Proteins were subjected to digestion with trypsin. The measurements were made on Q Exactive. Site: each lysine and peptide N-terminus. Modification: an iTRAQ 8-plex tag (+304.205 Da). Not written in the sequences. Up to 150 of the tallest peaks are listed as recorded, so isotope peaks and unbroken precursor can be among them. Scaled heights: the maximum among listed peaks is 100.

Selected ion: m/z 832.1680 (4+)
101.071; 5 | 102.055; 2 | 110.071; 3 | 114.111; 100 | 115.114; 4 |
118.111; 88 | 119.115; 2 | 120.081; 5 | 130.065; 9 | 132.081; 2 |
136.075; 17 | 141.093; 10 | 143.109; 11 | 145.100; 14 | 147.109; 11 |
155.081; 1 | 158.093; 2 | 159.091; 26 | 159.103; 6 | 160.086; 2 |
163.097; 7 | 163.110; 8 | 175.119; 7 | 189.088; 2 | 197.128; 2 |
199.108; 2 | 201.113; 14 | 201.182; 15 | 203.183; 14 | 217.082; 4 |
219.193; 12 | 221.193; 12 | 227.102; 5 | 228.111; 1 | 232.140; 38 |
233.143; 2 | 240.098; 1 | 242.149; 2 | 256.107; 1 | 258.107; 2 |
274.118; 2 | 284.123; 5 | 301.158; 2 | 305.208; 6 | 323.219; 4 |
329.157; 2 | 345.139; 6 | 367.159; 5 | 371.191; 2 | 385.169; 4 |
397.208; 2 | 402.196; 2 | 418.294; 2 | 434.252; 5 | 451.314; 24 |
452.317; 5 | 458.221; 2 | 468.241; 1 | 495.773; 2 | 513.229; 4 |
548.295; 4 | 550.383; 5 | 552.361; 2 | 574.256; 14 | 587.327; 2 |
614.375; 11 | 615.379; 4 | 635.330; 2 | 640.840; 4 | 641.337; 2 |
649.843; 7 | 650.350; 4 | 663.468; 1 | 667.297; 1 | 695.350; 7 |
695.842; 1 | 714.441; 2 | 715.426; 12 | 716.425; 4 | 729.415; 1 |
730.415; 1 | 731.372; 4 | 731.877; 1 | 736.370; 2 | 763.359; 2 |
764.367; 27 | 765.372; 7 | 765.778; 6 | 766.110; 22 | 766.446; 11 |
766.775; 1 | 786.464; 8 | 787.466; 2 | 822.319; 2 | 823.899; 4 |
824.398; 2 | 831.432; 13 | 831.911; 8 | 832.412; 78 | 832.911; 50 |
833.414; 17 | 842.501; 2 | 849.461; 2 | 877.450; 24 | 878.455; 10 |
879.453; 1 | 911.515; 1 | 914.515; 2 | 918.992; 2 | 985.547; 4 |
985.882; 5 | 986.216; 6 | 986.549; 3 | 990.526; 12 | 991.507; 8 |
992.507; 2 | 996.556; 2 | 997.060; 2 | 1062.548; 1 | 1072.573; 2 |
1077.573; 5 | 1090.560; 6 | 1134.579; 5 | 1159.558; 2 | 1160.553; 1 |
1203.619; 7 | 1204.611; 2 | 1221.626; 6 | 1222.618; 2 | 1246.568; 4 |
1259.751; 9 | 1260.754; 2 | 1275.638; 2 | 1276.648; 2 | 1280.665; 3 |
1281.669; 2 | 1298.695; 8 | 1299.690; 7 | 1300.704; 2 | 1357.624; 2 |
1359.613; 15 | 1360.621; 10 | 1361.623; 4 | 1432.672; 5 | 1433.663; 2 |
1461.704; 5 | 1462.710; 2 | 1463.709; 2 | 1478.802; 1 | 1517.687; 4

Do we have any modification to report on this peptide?
No, nothing to report.

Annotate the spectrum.
* 451.31 = y1
* 614.38 = y2
* 715.43 = y3
* 786.46 = y4
* 914.52 = y5
* 1072.57 = y7
* 1298.70 = y9
* 649.84 = y9(2+)
* 731.37 = y10(2+)
* 434.25 = b1
* 548.30 = b2
* 635.33 = b3
* 764.37 = b4
* 877.45 = b5
* 990.53 = b6
* 1077.57 = b7
* 1134.58 = b8
* 1221.63 = b9
* 1280.67 = y9-18
* 640.84 = y9-18(2+)
* 1159.56 = y18-18(2+)
* 1203.62 = b9-18
* 736.37 = a4
* 849.46 = a5
* 284.12 = int PEG
* 345.14 = int SEQ
* 371.19 = int EQL
* 385.17 = int PEGT
* 402.20 = int TQAT
* 458.22 = int SEQL
* 513.23 = int PEGTQ
* 101.07 = Imm-Q
* 102.06 = Imm-E
* 136.08 = Imm-Y
* 159.09 = Imm-W
* 305.21 = cleaved tag
* 114.11 = reporter ion
* 115.11 = reporter ion
* 118.11 = reporter ion
* 119.12 = reporter ion
* 452.32 = y1 iso1
* 615.38 = y2 iso1
* 641.34 = y9-18(2+) iso1
* 650.35 = y9(2+) iso1
* 716.43 = y3 iso1
* 731.88 = y10(2+) iso1
* 765.37 = b4 iso1
* 787.47 = y4 iso1
* 878.46 = b5 iso1
* 879.45 = b5 iso2
* 1281.67 = y9-18 iso1
* 1299.69 = y9 iso1

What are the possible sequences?
ENSEILSGSWSEQLYPEGTQATYK (almost certain, 99%)